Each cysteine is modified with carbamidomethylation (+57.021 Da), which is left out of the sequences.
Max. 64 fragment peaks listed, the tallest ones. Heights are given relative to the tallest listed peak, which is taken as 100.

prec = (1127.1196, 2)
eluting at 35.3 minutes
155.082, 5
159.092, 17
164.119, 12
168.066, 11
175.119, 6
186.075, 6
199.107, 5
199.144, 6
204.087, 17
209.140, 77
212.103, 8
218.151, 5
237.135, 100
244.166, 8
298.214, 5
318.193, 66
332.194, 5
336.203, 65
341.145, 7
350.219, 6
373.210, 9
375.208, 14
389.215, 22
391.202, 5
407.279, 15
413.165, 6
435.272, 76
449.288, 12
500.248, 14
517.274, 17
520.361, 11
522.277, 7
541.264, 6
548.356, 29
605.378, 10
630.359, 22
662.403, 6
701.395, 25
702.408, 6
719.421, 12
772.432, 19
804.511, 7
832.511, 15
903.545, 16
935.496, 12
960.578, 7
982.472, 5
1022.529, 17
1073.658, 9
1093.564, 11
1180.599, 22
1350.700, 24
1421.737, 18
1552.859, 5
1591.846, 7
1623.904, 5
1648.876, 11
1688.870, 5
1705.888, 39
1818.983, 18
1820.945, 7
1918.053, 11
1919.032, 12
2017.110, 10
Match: HVVVIGGGLAGLSASYAALQGNAK - 99%
Molecular formula: C100H165N29O30
Monoisotopic mass: 2252.2277 Da
Mass error: -1.4 ppm
Intensity explained: 81%
Bond coverage: 20 of 23
Source protein: fumarate reductase (NADH) (M513_05825, A0A085NAE4)
Protein positions: 32-55
Species: Trichuris suis
Neutral mass: 2252.225 Da
Order not fixed by the main ion series: H1-V2, G11-L12, A23-K24
Identified fragments:
y2+ 218.151
y3+ 332.194
y4+ 389.215
y5+ 517.274
y6+ 630.359
y7+ 701.395
y8+ 772.432
y9+ 935.496
y10+ 1022.529
y11+ 1093.564
y12+ 1180.599
y14+ 1350.700
y15+ 1421.737
y17+ 1591.846
y18+ 1648.876
y19+ 1705.888
y20+ 1818.983
y21+ 1918.053
y22+ 2017.110
b2+ 237.135
b3+ 336.203
b4+ 435.272
b5+ 548.356
b6+ 605.378
b7+ 662.403
b8+ 719.421
b9+ 832.511
b10+ 903.545
b12+ 1073.658
b17+ 1552.859
y5-NH3+ 500.248
y19-NH3+ 1688.870
b3-H2O+ 318.193
a2+ 209.140
a4+ 407.279
a5+ 520.361
a9+ 804.511
internal VV 199.144
internal VVV 298.214

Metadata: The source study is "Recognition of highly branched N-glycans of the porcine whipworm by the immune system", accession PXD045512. The sample comes from Trichuris suis. Cleaved with trypsin. Instrument = Q Exactive.